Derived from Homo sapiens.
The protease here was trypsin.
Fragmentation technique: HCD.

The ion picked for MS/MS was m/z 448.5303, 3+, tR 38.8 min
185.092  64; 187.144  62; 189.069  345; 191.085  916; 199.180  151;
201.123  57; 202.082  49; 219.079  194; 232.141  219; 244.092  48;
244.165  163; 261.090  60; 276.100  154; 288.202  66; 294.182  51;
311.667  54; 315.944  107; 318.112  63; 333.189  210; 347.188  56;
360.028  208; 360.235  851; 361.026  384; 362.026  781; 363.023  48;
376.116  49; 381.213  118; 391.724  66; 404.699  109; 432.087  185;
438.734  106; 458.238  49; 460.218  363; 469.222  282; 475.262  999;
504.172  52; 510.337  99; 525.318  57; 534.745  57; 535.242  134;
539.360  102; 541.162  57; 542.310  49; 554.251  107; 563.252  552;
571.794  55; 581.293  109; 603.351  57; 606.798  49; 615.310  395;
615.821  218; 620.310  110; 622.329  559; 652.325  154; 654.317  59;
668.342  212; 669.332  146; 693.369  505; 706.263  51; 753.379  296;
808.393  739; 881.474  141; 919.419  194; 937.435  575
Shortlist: {"SMGMEDAFN(deam)KGR": 0.99}
Mods: deamidation on N9; Formula: C54H86N16O20S2; Precursor mass error: +3.3 ppm; Order not shown by the fragments: S1-M2, G11-R12
Explained peaks: 232.141 (y2), 360.235 (y3), 475.262 (y4), 622.329 (y5), 311.667 (y5++), 693.369 (y6), 347.188 (y6++), 808.393 (y7), 404.699 (y7++), 937.435 (y8), 469.222 (y8++), 534.745 (y9++), 563.252 (y10++), 219.079 (b2), 276.100 (b3), 458.238 (y4-NH3), 919.419 (y8-H2O), 460.218 (y8-H2O++), 554.251 (y10-H2O++), 191.085 (a2), 189.069 (int. MG), 261.090 (int. ME), 318.112 (int. GME), 376.116 (int. MED)